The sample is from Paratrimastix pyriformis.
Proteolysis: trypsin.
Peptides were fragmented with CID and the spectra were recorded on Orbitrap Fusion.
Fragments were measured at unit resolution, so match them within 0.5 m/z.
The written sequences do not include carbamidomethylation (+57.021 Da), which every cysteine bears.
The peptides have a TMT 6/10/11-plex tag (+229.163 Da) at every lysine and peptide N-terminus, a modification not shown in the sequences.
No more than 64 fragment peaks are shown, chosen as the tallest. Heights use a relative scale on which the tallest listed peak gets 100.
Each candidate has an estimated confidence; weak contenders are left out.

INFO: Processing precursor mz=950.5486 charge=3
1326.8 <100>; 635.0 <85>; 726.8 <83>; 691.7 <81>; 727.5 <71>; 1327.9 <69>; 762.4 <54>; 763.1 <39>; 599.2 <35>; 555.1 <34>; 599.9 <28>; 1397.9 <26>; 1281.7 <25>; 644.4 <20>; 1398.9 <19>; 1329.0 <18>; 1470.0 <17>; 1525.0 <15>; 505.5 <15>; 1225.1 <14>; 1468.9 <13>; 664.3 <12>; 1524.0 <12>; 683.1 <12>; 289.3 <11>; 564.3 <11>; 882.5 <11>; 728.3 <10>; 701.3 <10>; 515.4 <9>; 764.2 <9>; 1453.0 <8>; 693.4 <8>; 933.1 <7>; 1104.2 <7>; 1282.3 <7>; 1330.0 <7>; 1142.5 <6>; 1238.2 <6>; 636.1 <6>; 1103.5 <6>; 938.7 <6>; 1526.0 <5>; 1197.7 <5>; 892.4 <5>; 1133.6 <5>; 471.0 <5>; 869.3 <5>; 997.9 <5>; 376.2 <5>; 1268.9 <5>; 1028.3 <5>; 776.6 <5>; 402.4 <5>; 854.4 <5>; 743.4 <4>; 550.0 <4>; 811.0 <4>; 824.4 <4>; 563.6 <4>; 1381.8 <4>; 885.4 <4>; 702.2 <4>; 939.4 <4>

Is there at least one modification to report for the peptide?
Modifications to report: none.

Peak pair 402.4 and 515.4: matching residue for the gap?
The spacing comes out at 113.0. That corresponds to leucine or isoleucine (L/I), residue mass 113.1.

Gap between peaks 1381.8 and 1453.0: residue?
The gap comes to 71.2. The residue that fits is alanine (A), residue mass 71.0.

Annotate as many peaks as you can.
y2+ +NR = 289.3 | y3+ +L = 402.4 | y4+ +L = 515.4 | y5+ +E = 644.4 | y12+ = 1326.8 | y12++ = 664.3 | y13+ +A = 1397.9 | y14+ +A = 1468.9 | b11+ = 1197.7 | b12+ +A = 1268.9 | b12++ = 635.0 | b13+ +I = 1381.8 | b13++ = 691.7 | b14+ +A = 1453.0 | b14++ = 726.8 | b15+ +A = 1524.0 | b15++ = 762.4 | b20++ = 997.9 | b24++ = 1225.1 | b25++ +L = 1281.7 | y12+ M+1 = 1327.9 | y13+ M+1 = 1398.9

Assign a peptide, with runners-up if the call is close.
- ASIVTPAASVAAIAAPSGQTLVELLNR, very high

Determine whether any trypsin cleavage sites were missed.
Zero missed sites.

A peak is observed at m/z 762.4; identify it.
The peak at m/z 762.4 is the ion b15++, which here means the first 15 residues (ASIVTPAASVAAIAA), charge 2+.

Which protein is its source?
Uncharacterized protein (PAPYR_7940, A0ABQ8UBR1), residues 91 to 117.

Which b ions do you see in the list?
b11, b12, b13, b14, b15, b20, b24 and b25.